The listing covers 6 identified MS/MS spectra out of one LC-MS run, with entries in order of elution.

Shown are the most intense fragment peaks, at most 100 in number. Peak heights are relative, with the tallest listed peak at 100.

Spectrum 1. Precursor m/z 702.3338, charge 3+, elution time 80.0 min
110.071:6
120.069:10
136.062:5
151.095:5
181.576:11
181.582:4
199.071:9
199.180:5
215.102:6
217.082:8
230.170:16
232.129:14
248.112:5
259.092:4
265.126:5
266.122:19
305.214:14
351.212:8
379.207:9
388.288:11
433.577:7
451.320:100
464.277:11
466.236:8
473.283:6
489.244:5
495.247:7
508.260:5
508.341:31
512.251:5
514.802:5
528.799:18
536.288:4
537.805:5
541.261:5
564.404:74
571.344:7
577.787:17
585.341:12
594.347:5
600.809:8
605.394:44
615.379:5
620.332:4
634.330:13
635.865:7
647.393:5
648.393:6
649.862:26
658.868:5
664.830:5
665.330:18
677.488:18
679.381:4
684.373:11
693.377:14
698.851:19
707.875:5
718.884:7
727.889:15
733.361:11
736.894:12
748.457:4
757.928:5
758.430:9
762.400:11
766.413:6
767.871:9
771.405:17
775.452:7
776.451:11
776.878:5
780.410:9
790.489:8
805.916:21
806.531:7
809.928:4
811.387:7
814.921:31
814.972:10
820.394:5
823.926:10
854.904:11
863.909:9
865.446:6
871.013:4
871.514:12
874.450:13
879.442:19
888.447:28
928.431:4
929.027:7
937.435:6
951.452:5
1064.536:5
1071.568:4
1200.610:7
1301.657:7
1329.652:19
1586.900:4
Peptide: [TMTpro]-FRIS[Phospho]HELESSSSEVN
Chance of being right: 99%
PTMs: a TMTpro tag on the N-terminus and phosphorylation on S4 | Order not shown by the fragments: F1-E6, S9-E13, V14-N15
Identified fragments: 110.071 -> immonium H | 215.102 -> y2-NH3 | 232.129 -> y2 | 305.214 -> whole tag | 464.277 -> b5-H3PO4 2+ | 528.799 -> b6-H3PO4 2+ | 577.787 -> b6 2+ | 585.341 -> b7-H3PO4 2+ | 634.330 -> b7 2+ | 649.862 -> b8-H3PO4 2+ | 693.377 -> b9-H3PO4 2+ | 698.851 -> b8 2+ | 733.361 -> b9-H2O 2+ | 736.894 -> b10-H3PO4 2+ | 776.878 -> b10-H2O 2+ | 780.410 -> b11-H3PO4 2+ | 790.489 -> b4-H3PO4 | 820.394 -> b11-H2O 2+ | 823.926 -> b12-H3PO4 2+ | 863.909 -> b12-H2O 2+ | 888.447 -> b13-H3PO4 2+ | 928.431 -> b13-H2O 2+ | 937.435 -> b13 2+

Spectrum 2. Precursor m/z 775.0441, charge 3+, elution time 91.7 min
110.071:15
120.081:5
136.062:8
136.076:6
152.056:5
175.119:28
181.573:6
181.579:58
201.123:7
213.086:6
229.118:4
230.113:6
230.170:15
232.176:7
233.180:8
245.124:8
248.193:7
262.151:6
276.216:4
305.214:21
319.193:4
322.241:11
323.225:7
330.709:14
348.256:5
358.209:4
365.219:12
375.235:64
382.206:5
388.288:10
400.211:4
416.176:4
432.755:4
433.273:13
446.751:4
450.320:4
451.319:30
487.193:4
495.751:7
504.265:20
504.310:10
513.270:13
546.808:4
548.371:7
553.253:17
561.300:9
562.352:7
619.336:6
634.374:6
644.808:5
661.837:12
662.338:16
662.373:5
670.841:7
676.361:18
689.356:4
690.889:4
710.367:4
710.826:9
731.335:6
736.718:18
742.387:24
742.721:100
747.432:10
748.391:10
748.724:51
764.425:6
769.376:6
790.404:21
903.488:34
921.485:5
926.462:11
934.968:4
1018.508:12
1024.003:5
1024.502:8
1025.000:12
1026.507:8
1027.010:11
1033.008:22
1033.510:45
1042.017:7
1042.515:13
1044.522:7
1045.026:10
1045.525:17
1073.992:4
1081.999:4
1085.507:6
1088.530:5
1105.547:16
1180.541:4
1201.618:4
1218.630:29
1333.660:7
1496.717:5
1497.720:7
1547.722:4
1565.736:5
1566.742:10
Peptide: [TMTpro]-GAARS[Phospho]YDLSDITQADLSR
Chance of being right: 99%
PTMs: a TMTpro tag on the N-terminus and phosphorylation on S5 | Order not shown by the fragments: G1-A2, A14-D15
Identified fragments: 136.076 -> immonium Y | 175.119 -> y1 | 245.124 -> y2-NH3 | 262.151 -> y2 | 305.214 -> whole tag | 330.709 -> b4 2+ | 358.209 -> y3-NH3 | 365.219 -> b5-H3PO4 2+ | 375.235 -> y3 | 416.176 -> internal TQAD | 433.273 -> b2 | 446.751 -> b6-H3PO4 2+ | 504.265 -> b7-H3PO4 2+ | 504.310 -> b3 | 553.253 -> b7 2+ | 561.300 -> y5 | 661.837 -> b10-H3PO4 2+ | 662.338 -> b10-H3PO4 2+ isotope | 689.356 -> y6 | 710.826 -> b10 2+ | 742.387 -> prec-H3PO4 3+ | 769.376 -> prec-NH3 3+ | 790.404 -> y7 | 903.488 -> y8 | 1018.508 -> y9 | 1088.530 -> y10-NH3 | 1105.547 -> y10 | 1218.630 -> y11 | 1333.660 -> y12 | 1496.717 -> y13 | 1497.720 -> y13 isotope | 1565.736 -> y14-H3PO4 | 1566.742 -> y14-H3PO4 isotope

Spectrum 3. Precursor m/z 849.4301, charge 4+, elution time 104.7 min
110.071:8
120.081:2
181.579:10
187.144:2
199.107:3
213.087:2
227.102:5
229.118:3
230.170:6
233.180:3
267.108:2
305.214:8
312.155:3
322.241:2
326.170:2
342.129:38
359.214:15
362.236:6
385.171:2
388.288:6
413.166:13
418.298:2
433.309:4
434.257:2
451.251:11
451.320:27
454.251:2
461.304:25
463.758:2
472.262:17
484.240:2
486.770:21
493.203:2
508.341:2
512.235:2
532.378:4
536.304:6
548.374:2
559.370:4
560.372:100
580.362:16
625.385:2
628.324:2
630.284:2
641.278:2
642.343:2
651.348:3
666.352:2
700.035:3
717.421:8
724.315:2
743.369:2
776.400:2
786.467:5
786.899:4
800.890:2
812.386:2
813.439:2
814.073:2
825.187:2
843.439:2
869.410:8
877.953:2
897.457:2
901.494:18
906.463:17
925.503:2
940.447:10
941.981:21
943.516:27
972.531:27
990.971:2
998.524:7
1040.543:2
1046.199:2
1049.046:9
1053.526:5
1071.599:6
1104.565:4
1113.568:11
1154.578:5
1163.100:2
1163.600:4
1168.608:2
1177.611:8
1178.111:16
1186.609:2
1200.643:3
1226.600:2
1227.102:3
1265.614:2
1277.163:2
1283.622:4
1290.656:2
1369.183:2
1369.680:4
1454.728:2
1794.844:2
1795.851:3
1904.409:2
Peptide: [TMTpro]-GVVPEDAVETLAGS[Phospho]LGTREADPEHEK[TMTpro]
Chance of being right: 98%
PTMs: a TMTpro tag on the N-terminus, phosphorylation on S14 and a TMTpro tag on K26 | Order not shown by the fragments: P4-E5, T10-L11, A12-S14, G16-D21, P22-E23
Identified fragments: 110.071 -> immonium H | 199.107 -> internal PE-CO | 213.087 -> internal DP | 227.102 -> internal PE | 229.118 -> internal VE | 267.108 -> internal EH | 305.214 -> whole tag | 326.170 -> internal VPE | 342.129 -> internal PED | 359.214 -> y3 2+ | 362.236 -> b1 | 413.166 -> internal PEDA | 433.309 -> a2 | 451.320 -> y1 | 461.304 -> b2 | 472.262 -> y5 2+ | 493.203 -> internal PEHE | 512.235 -> internal PEDAV | 532.378 -> a3 | 560.372 -> b3 | 580.362 -> y2 | 641.278 -> internal PEDAVE | 717.421 -> y3 | 786.467 -> b5 | 786.899 -> y11 2+ | 843.439 -> y12 2+ | 877.953 -> y13-H3PO4 2+ | 901.494 -> b6 | 906.463 -> y14-H3PO4 2+ | 925.503 -> y5-H2O | 941.981 -> y15-H3PO4 2+ | 943.516 -> y5 | 972.531 -> b7 | 990.971 -> y15 2+ | 998.524 -> y16-H3PO4 2+ | 1049.046 -> y17-H3PO4 2+ | 1071.599 -> b8 | 1113.568 -> y18-H3PO4 2+ | 1163.100 -> y19-H3PO4 2+ | 1163.600 -> y19-H3PO4 2+ isotope | 1177.611 -> b21-H3PO4 2+ | 1178.111 -> b21-H3PO4 2+ isotope | 1200.643 -> b9 | 1226.600 -> b21 2+ | 1227.102 -> b21 2+ isotope | 1290.656 -> b23-H3PO4 2+ | 1369.183 -> y23-H3PO4 2+ | 1369.680 -> y23-H3PO4 2+ isotope

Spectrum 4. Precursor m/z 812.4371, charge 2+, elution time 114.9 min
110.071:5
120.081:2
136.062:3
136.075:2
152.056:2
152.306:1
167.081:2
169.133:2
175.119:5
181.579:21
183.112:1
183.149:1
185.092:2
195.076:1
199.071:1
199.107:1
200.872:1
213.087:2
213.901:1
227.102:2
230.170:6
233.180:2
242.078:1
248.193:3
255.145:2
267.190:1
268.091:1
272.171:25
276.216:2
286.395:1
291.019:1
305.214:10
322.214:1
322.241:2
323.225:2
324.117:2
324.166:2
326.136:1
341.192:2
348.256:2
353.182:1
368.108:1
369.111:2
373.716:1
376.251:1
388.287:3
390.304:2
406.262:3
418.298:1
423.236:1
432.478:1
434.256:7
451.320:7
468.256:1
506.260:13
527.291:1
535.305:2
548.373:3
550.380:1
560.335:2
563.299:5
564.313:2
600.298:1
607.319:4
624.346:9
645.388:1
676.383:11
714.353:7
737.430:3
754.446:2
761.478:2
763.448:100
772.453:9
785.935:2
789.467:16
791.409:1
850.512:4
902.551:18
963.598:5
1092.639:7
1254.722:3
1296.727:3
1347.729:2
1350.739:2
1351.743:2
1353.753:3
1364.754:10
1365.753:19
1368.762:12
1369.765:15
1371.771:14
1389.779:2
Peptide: [TMTpro]-EELLLPSVS[Phospho]PR
Chance of being right: 95%
Runners-up: [TMTpro]-EELLLPS[Phospho]VSPR (5%)
The peaks do not settle the modification site.
PTMs: a TMTpro tag on the N-terminus and phosphorylation on S9 | Order not shown by the fragments: P6-S9
Identified fragments (best match): 167.081 -> internal PS-H2O | 175.119 -> y1 | 185.092 -> internal PS | 255.145 -> y2-NH3 | 272.171 -> y2 | 305.214 -> whole tag | 341.192 -> y3-H3PO4 | 406.262 -> a1 | 434.256 -> b1 | 527.291 -> y5-H3PO4 | 535.305 -> a2 | 563.299 -> b2 | 624.346 -> y6-H3PO4 | 676.383 -> b3 | 737.430 -> y7-H3PO4 | 763.448 -> prec-H3PO4 2+ | 789.467 -> b4 | 850.512 -> y8-H3PO4 | 902.551 -> b5 | 963.598 -> y9-H3PO4 | 1092.639 -> y10-H3PO4 | 1254.722 -> b9-H3PO4

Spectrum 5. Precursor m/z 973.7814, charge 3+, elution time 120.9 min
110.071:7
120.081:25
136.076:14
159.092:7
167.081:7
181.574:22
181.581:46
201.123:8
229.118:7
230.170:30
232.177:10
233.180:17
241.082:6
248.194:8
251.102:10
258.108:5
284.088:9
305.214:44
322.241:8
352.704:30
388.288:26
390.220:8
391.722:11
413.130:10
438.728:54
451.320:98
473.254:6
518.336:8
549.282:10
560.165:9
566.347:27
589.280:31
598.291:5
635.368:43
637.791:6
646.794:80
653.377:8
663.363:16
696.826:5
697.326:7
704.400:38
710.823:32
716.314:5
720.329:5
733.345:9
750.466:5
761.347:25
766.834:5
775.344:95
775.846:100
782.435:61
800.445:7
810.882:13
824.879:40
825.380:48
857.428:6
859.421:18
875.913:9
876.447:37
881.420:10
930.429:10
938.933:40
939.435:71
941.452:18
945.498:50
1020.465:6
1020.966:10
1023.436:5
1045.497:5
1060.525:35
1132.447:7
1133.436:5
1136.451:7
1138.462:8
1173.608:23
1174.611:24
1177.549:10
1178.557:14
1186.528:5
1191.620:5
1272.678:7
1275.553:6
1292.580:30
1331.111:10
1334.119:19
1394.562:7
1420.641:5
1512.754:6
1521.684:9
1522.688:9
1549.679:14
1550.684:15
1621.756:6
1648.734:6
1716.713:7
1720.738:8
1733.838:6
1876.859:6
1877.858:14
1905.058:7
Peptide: [TMTpro]-GRADGDWDDQEVLDYFS[Phospho]DK[TMTpro]
Chance of being right: 99%
PTMs: a TMTpro tag on the N-terminus, phosphorylation on S17 and a TMTpro tag on K19 | Order not shown by the fragments: G1-R2, A3-D4, G5-D6, W7-D8
Identified fragments: 120.081 -> immonium F | 136.076 -> immonium Y | 159.092 -> immonium W | 201.123 -> internal EV-CO | 229.118 -> internal EV | 258.108 -> internal QE | 305.214 -> whole tag | 352.704 -> b4 2+ | 391.722 -> y4-H3PO4 2+ | 438.728 -> b6 2+ | 451.320 -> y1 | 473.254 -> y5-H3PO4 2+ | 518.336 -> b2 | 566.347 -> y2 | 589.280 -> b8 2+ | 635.368 -> y3-H3PO4 | 637.791 -> b9-H2O 2+ | 646.794 -> b9 2+ | 704.400 -> b4 | 710.823 -> b10 2+ | 716.314 -> y3-NH3 | 733.345 -> y3 | 766.834 -> b11-NH3 2+ | 775.344 -> b11 2+ | 775.846 -> b11 2+ isotope | 782.435 -> y4-H3PO4 | 824.879 -> b12 2+ | 825.380 -> b12 2+ isotope | 859.421 -> b6-NH3 | 876.447 -> b6 | 881.420 -> b13 2+ | 930.429 -> b14-NH3 2+ | 938.933 -> b14 2+ | 939.435 -> b14 2+ isotope | 945.498 -> y5-H3PO4 | 1020.465 -> b15 2+ | 1020.966 -> b15 2+ isotope | 1045.497 -> b7-NH3 | 1060.525 -> y6-H3PO4 | 1173.608 -> y7-H3PO4 | 1174.611 -> y7-H3PO4 isotope | 1177.549 -> b8 | 1178.557 -> b8 isotope | 1272.678 -> y8-H3PO4 | 1275.553 -> b9-NH3 | 1292.580 -> b9 | 1420.641 -> b10 | 1521.684 -> a11 | 1522.688 -> a11 isotope | 1549.679 -> b11 | 1550.684 -> b11 isotope | 1876.859 -> b14

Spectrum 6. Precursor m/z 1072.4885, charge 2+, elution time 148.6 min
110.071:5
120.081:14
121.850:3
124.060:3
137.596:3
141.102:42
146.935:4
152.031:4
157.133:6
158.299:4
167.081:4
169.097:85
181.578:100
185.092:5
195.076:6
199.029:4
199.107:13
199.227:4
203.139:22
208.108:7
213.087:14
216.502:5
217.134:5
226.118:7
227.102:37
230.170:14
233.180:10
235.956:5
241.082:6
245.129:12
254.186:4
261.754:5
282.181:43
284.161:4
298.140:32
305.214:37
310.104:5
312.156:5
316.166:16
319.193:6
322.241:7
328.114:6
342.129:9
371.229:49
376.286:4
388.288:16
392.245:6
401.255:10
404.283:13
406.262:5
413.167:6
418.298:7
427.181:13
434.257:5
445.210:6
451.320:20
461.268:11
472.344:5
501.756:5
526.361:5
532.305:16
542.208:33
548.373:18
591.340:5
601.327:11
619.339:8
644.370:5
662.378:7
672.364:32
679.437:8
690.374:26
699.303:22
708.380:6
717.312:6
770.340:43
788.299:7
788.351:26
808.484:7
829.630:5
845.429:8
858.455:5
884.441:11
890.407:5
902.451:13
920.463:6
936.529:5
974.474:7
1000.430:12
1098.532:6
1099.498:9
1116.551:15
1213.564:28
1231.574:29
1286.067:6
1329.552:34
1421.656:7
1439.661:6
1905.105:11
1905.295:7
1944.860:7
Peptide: [TMTpro]-SS[Phospho]ASAPDVDDPEAFPALA
Chance of being right: 98%
PTMs: a TMTpro tag on the N-terminus and phosphorylation on S2 | Order not shown by the fragments: S2-S4, P6-D7, P11-F14, P15-A16, L17-A18
Identified fragments: 120.081 -> immonium F | 203.139 -> y2 | 282.181 -> internal PAL | 298.140 -> internal PEA | 305.214 -> whole tag | 312.156 -> internal PDV | 316.166 -> internal AFP | 328.114 -> internal DDP | 342.129 -> internal DPE | 371.229 -> y4 | 392.245 -> b1 | 413.167 -> internal DPEA | 427.181 -> internal PDVD | 445.210 -> internal PEAF | 461.268 -> b2-H3PO4 | 532.305 -> b3-H3PO4 | 542.208 -> internal PDVDD | 619.339 -> b4-H3PO4 | 690.374 -> b5-H3PO4 | 699.303 -> b4-H2O | 717.312 -> b4 | 770.340 -> b5-H2O | 788.351 -> b5 | 902.451 -> b7-H3PO4 | 1000.430 -> b7 | 1099.498 -> b8 | 1116.551 -> b9-H3PO4 | 1231.574 -> b10-H3PO4 | 1329.552 -> b10

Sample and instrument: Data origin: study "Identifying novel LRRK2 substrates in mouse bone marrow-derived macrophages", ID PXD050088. Organism of origin: Mus musculus. For digestion, trypsin was used. MS/MS on Orbitrap Eclipse, fragmentation by HCD.